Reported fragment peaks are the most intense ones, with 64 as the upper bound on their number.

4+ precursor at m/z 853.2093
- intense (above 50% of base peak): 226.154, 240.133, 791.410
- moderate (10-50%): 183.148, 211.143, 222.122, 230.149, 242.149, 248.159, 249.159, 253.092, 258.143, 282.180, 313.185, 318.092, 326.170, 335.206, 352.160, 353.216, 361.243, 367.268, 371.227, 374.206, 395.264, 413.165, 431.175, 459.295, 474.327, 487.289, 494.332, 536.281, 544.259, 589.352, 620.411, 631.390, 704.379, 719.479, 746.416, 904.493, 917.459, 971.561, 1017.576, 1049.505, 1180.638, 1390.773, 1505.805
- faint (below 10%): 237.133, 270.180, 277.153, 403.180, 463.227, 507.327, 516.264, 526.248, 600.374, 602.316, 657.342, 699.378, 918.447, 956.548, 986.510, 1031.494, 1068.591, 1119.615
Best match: EKIQAFM(ox)ANPKPLAIVHDPLYIISN(deam)DLLTK
ID confidence: 0.99
PTMs: oxidation on M7 and deamidation on N25
Theoretical neutral mass: 3408.8367 Da
Matched intensity: 81%
Source protein: Dipeptidyl-peptidase (Fjoh_0416, A5FMW8)
Protein's organism: Flavobacterium johnsoniae
Matched peaks: 248.159 is y(2); 361.243 is y(3); 474.327 is y(4); 589.352 is y(5); 704.379 is y(6); 791.410 is y(7); 904.493 is y(8); 1017.576 is y(9); 1180.638 is y(10); 1390.773 is y(12); 1505.805 is y(13); 1068.591 is y(19)²⁺; 258.143 is b(2); 371.227 is b(3); 1049.505 is b(9); 240.133 is b(2)-H2O; 353.216 is b(3)-H2O; 277.153 is b(5)-NH3²⁺; 699.378 is b(6)-H2O; 917.459 is b(8)-H2O; 1031.494 is b(9)-H2O; 230.149 is a(2); 183.148 is int. PL-CO; 211.143 is int. PL; 226.154 is int. PK; 237.133 is int. VH; 242.149 is int. IQ; 253.092 is int. HD; 282.180 is int. PLA; 313.185 is int. IQA; 318.092 is int. SN(deam)D; 326.170 is int. DPL; 352.160 is int. VHD; 374.206 is int. PLY; 395.264 is int. PLAI; 431.175 is int. ISN(deam)D; 463.227 is int. HDPL; 487.289 is int. PLYI; 494.332 is int. PLAIV; 507.327 is int. PKPLA; 600.374 is int. PLYII; 620.411 is int. PKPLAI; 631.390 is int. PLAIVH

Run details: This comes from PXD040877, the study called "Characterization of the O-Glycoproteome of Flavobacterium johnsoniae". The biological material was derived from Flavobacterium johnsoniae UW101. Conditions of this sample: strain: UW101; material: soluble fraction; extract: SDS-PAGE gel bands, trypsin digest. Digestion: trypsin. MS used: Orbitrap Fusion Lumos.